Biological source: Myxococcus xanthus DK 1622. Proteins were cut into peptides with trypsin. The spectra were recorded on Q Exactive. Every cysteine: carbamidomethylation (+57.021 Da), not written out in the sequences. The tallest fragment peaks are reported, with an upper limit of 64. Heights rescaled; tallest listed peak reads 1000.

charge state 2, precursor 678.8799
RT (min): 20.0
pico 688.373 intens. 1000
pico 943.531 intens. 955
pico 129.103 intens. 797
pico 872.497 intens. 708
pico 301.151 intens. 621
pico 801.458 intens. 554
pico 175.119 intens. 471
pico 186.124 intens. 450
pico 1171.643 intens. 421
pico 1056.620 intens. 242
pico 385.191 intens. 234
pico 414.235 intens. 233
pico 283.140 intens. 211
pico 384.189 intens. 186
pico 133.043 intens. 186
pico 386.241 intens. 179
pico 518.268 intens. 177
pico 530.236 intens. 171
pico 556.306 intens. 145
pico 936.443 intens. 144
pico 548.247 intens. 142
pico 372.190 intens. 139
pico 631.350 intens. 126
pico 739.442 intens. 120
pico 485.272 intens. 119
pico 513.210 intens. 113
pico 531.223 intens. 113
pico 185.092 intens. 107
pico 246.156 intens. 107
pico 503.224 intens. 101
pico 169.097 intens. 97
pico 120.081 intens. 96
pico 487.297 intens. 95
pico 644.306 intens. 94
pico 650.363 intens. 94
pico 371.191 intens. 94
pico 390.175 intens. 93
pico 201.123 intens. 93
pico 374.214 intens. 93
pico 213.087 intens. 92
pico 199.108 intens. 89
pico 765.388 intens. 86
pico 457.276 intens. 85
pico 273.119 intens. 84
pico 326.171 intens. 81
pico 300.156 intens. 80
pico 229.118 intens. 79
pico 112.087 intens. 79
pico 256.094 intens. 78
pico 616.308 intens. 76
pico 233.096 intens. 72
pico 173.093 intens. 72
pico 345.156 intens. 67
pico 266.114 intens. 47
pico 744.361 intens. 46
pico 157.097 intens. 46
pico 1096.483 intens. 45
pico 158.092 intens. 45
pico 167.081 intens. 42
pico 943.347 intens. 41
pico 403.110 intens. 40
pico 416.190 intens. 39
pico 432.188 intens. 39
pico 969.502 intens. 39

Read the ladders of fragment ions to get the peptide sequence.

For precursor m/z 678.8799 and charge 2+: neutral mass 1355.745 Da.

From the C-terminus, the y series, with water plus one proton (19.018) as its origin:
y1 175.119: +156.101 = R
y? 518.268: +343.149 = an unassigned stretch
y? 631.350: +113.082 = L/I
y? 688.373: +57.023 = G
y? 801.458: +113.085 = L/I
y? 872.497: +71.039 = A
y? 943.531: +71.034 = A
y? 1056.620: +113.089 = L/I
y? 1171.643: +115.023 = D
How far from the last y ion to MH+? 185.11 = a gap (could be G + K, in either order)

Reading from the N-terminal end, the b series starts at a proton (1.007):
b2 186.124: +185.117 = a gap (could be G + K, in either order)
b3 301.151: +115.027 = D
b4 414.235: +113.084 = L/I
b5 485.272: +71.037 = A
b6 556.306: +71.034 = A

Partial sequence: (185.117 Da)DLAALGL(343.149 Da)R. Any L could be I.

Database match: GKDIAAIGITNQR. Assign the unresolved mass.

Gap 185.117 -> GK (185.116)
Gap 343.149 -> TNQ (343.149)
Calculated mass 1355.752 Da; observed 1355.745 Da.

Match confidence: strong, 90%
Fragment annotation: 112.087 [R-NH3 immonium], 158.092 [y1-NH3], 169.097 [b2-NH3], 175.119 [y1], 186.124 [b2], 201.123 [int DI-CO], 229.118 [int DI], 283.140 [b3-H2O], 300.156 [int DIA], 301.151 [b3], 371.191 [int DIAA], 386.241 [a4], 414.235 [b4], 457.276 [a5], 485.272 [b5], 518.268 [y4], 556.306 [b6], 631.350 [y5], 688.373 [y6], 801.458 [y7], 872.497 [y8], 943.531 [y9], 1056.620 [y10], 1171.643 [y11]